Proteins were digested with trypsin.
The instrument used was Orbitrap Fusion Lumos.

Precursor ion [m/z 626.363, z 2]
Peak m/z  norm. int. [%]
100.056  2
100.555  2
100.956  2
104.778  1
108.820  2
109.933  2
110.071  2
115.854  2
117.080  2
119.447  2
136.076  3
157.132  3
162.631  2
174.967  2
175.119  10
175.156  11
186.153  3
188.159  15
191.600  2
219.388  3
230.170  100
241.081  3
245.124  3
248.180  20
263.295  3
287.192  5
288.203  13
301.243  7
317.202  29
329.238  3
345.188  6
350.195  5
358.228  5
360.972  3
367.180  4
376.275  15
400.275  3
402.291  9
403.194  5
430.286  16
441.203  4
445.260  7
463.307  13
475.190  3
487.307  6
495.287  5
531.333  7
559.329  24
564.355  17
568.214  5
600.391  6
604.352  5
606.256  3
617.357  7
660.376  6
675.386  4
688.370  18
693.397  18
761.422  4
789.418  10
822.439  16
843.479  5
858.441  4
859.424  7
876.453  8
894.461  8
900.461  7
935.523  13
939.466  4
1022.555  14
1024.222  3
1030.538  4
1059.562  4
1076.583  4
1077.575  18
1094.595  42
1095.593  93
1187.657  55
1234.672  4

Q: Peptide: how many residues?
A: It contains 7 residues.

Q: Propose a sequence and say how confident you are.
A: (tmt)-SLEETSK(tmt)
Confidence: near certain

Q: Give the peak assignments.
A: cleaved tag at 230.170, b1 at 317.202, y1 at 376.275, a2 at 402.291, b2 at 430.286, y2 at 463.307, a3 at 531.333, b3 at 559.329, y3 at 564.355, p-H2O++ at 617.357, a4 at 660.376, y4-H2O at 675.386, b4 at 688.370, y4 at 693.397, a5 at 761.422, b5 at 789.418, y5 at 822.439, b6-H2O at 858.441, b6 at 876.453, y6 at 935.523

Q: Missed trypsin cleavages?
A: The peptide contains none.